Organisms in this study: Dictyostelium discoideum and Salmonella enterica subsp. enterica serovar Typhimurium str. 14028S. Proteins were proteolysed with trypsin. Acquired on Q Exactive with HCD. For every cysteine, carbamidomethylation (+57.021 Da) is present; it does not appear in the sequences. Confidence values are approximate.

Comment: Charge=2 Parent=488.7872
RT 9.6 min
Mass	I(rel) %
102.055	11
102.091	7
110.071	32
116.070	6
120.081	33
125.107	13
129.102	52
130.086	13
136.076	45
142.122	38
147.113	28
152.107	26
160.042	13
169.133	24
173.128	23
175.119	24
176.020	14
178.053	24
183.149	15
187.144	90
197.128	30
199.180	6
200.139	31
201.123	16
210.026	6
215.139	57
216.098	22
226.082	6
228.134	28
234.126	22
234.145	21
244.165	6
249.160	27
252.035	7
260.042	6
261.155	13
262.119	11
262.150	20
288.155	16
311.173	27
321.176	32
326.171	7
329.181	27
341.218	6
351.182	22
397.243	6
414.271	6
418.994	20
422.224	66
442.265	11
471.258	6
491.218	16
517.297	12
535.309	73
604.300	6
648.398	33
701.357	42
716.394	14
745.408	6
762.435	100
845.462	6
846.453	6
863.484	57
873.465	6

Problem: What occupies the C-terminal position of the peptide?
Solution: K, that is, lysine.

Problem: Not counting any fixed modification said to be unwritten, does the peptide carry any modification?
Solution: No, none to report.

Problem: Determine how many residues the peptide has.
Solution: Peptide length = 9 residues.

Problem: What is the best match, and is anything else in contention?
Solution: LTNILTSSK, probability 99%

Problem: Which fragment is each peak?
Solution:
147.113  y1
234.145  y2
321.176  y3
422.224  y4
535.309  y5
648.398  y6
762.435  y7
863.484  y8
215.139  b2
329.181  b3
442.265  b4
129.102  y1-18
130.086  y1-17
517.297  y5-18
745.408  y7-17
846.453  y8-17
197.128  b2-18
311.173  b3-18
187.144  a2
414.271  a4
200.139  int(NI-28)
216.098  int(TN)
228.134  int(NI)
341.218  int(NIL)

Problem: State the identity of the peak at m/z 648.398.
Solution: The ion y6 gives the peak at m/z 648.398; it corresponds to the last 6 residues (ILTSSK), charge 1+.

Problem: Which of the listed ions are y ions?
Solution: y1, y2, y3, y4, y5, y6, y7 and y8.

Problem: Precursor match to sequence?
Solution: The error is -0.2 ppm relative to the theoretical m/z of 488.7873.